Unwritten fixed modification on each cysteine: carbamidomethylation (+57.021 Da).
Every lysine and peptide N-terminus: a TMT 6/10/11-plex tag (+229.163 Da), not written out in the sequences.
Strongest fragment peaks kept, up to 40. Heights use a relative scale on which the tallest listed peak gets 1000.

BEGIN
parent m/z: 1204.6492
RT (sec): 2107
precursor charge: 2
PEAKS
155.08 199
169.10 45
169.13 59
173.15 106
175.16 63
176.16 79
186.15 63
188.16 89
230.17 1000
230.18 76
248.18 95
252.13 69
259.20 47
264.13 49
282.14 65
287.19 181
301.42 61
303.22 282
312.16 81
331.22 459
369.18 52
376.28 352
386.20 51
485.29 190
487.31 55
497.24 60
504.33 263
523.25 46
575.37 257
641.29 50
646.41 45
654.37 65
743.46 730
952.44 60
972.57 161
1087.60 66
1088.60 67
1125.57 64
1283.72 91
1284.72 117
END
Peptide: TPGPPSSQGSPVDTQPAAQK
Reliability: almost certain
Calculated monoisotopic mass: 2407.2749 Da
Error: +3.7 ppm
Intensity explained: 81%
Protein: Synaptojanin-1 (Synj1, Q8CHC4)
Position in protein: 1075-1094
Taxon: Mus musculus
Neutral mass: 2407.284 Da
Order not shown by the fragments: P2-G3, P4-S10, P11-V12, T14-Q15
Identified fragments: 155.08 (PG internal), 169.10 (PA internal), 230.17 (cleaved tag), 252.13 (PGP internal), 264.13 (PPS-H2O internal), 282.14 (PPS internal), 303.22 (a1), 312.16 (PVD internal), 331.22 (b1), 369.18 (PPSS internal), 376.28 (y1), 485.29 (b3), 487.31 (y2-NH3), 497.24 (PPSSQ internal), 504.33 (y2), 523.25 (PGPPSS internal), 575.37 (y3), 646.41 (y4), 743.46 (y5), 972.57 (y7), 1087.60 (y8), 1088.60 (y8 M+1), 1125.57 (b10), 1283.72 (y10), 1284.72 (y10 M+1)

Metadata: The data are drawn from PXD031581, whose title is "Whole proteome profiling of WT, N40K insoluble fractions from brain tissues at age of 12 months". Taxonomy: Mus musculus. The sample: run type: fraction series; material: hippocampus; time: 12 months of age; extract: RIPA-insoluble fraction (8 M urea, 2% SDS); tmt mix: wild type and N40K transgenic; fraction: 36. Digestion was done with trypsin. Peptides were fragmented with HCD and the spectra were recorded on Q Exactive HF.